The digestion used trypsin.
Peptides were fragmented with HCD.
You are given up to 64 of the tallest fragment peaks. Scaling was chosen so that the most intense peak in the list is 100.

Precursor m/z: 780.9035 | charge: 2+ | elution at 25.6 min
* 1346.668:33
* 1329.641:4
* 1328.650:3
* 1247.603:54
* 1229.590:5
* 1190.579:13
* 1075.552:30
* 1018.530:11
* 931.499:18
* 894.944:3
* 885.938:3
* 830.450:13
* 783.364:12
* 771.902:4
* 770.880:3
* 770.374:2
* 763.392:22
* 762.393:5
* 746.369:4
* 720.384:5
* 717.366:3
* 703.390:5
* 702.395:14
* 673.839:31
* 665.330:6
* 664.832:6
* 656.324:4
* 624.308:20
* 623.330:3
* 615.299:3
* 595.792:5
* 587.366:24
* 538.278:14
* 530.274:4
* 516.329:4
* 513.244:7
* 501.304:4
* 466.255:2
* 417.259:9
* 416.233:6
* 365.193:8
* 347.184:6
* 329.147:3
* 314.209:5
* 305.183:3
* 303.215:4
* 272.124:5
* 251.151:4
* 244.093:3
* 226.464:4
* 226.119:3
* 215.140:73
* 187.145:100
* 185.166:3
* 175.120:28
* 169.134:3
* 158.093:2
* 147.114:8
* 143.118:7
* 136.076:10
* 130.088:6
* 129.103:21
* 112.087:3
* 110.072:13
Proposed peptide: TIVGDGSTQDAVNKR 99%
Modifications: none
Chemical formula: C63H109N21O25
Monoisotopic mass: 1559.7903 Da
Precursor mass error: +1.3 ppm
Cleavages seen: 13 of 14
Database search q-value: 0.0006
Observed mass: 1559.792 Da
Termini: one end was not made by the enzyme
Residues whose order the peaks leave open: T1-I2
What each peak is:
* 1346.668:33 (y13+)
* 1329.641:4 (y13-NH3+)
* 1328.650:3 (y13-H2O+)
* 1247.603:54 (y12+)
* 1229.590:5 (y12-H2O+)
* 1190.579:13 (y11+)
* 1075.552:30 (y10+)
* 1018.530:11 (y9+)
* 931.499:18 (y8+)
* 894.944:3 (none)
* 885.938:3 (none)
* 830.450:13 (y7+)
* 783.364:12 (none)
* 771.902:4 (parent-H2O++)
* 770.880:3 (none)
* 770.374:2 (none)
* 763.392:22 (none)
* 762.393:5 (none)
* 746.369:4 (none)
* 720.384:5 (none)
* 717.366:3 (none)
* 703.390:5 (none)
* 702.395:14 (y6+)
* 673.839:31 (y13++)
* 665.330:6 (y13-NH3++)
* 664.832:6 (y13-H2O++)
* 656.324:4 (none)
* 624.308:20 (y12++)
* 623.330:3 (none)
* 615.299:3 (y12-H2O++)
* 595.792:5 (y11++)
* 587.366:24 (y5+)
* 538.278:14 (y10++)
* 530.274:4 (none)
* 516.329:4 (y4+)
* 513.244:7 (none)
* 501.304:4 (none)
* 466.255:2 (y8++)
* 417.259:9 (y3+)
* 416.233:6 (none)
* 365.193:8 (none)
* 347.184:6 (none)
* 329.147:3 (internal VGDG)
* 314.209:5 (b3+)
* 305.183:3 (none)
* 303.215:4 (y2+)
* 272.124:5 (internal VGD)
* 251.151:4 (none)
* 244.093:3 (internal QD)
* 226.464:4 (none)
* 226.119:3 (none)
* 215.140:73 (b2+)
* 187.145:100 (a2+)
* 185.166:3 (none)
* 175.120:28 (y1+)
* 169.134:3 (none)
* 158.093:2 (y1-NH3+)
* 147.114:8 (none)
* 143.118:7 (none)
* 136.076:10 (none)
* 130.088:6 (none)
* 129.103:21 (none)
* 112.087:3 (Imm-R-NH3)
* 110.072:13 (none)